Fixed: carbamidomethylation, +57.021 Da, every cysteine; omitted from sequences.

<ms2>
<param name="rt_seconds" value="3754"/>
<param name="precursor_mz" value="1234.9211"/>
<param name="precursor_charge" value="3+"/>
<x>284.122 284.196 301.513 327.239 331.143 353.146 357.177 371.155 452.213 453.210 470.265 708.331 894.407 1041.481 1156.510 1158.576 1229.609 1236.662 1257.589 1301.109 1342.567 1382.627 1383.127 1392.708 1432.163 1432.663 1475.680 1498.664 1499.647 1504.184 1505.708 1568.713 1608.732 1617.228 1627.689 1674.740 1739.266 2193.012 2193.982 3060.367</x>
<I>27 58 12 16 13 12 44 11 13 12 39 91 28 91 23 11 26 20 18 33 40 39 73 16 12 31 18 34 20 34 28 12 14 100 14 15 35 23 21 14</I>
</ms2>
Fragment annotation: 284.12 = int(ADP), 284.20 = b_3, 357.18 = int(IGAD), 371.16 = int(PEGS), 453.21 = y_3, 470.27 = b_5, 708.33 = y_6, 894.41 = y_7, 1041.48 = y_8, 1156.51 = y_9, 1257.59 = y_23++, 1301.11 = y_24++, 1342.57 = y_11, 1382.63 = y_25++, 1383.13 = y_25++ isotope, 1432.16 = y_26++, 1432.66 = y_26++ isotope, 1475.68 = y_27++, 1498.66 = y_13, 1504.18 = y_28++, 1568.71 = y_29++, 1608.73 = y_30-NH3++, 1617.23 = y_30++, 1627.69 = y_14, 1674.74 = y_31++
Rank 1: IIGADPEGSVYSGGSGRPYLVEGVGEDFWPSAYDR (very high, 99%)
Chemical formula: C166H240N42O55
Mass error: +3.8 ppm
Explained intensity: 77%
Cleavages seen: 18 of 34
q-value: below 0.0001
Neutral mass: 3701.741 Da
Residues whose order the peaks leave open: I1-G3, G13-V21, G23-V24, G25-E26, P30-A32, Y33-R35

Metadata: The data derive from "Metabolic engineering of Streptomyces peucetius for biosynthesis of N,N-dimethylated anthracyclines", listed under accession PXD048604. Species sampled: Streptomyces peucetius subsp. caesius. The sample was digested using trypsin. Acquisition details: instrument Q Exactive HF, fragmentation HCD.